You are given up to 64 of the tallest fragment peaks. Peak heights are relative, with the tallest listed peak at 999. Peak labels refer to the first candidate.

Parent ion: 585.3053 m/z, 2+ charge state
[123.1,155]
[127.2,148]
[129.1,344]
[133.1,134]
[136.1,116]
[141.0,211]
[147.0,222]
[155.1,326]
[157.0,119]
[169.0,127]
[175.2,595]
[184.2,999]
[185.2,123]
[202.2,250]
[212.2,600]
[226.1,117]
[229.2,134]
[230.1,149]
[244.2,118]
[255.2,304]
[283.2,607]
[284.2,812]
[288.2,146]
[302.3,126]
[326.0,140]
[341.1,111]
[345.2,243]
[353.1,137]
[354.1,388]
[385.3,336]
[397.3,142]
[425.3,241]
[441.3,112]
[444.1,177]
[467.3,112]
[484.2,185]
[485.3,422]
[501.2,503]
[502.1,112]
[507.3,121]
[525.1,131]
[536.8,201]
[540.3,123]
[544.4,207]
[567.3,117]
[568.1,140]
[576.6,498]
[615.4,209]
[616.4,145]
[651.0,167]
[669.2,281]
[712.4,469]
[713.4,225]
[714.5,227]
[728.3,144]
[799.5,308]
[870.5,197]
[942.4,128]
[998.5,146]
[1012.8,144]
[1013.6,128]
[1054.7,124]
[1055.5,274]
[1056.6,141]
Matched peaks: 175.2 -> y1 +R | 288.2 -> y2 +L | 501.2 -> y4 +GR | 536.8 -> y11^2 | 155.1 -> b2 +PG | 212.2 -> b3 +G | 283.2 -> b4 +A | 354.1 -> b5 +A | 425.3 -> b6 +A | 669.2 -> b8 +ED | 484.2 -> y4-NH3 | 870.5 -> y8-NH3 | 998.5 -> y10-NH3 | 1055.5 -> y11-NH3 | 127.2 -> a2 | 184.2 -> a3 | 255.2 -> a4 | 444.1 -> y3 or y8^2 | 576.6 -> precursor-H2O^2 | 502.1 -> y4 M+1 | 1056.6 -> y11-NH3 M+1
Top candidate: PGGAAAEDGRLR
Posterior probability: 99%
Chemical formula: C47H80N18O17
Calculated mass: 1168.5949 Da
Share of listed intensity explained: 46%
Cleavages seen: 9 of 11
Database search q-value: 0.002
Protein match: Disks large homolog 2 (Dlg2, Q63622)
Protein's organism: Rattus norvegicus
Neutral mass: 1168.596 Da

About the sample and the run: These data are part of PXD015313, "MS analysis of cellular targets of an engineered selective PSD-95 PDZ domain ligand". The sample derives from Rattus norvegicus. Sample conditions: strain: Sprague-Dawley; material: brain lysate pull-down; extract: streptavidin pull-down, in-gel tryptic digest. Protease: trypsin. Fragmentation by HCD; spectra measured on Orbitrap Fusion Lumos. Expect fragment mass errors of up to 0.5 m/z.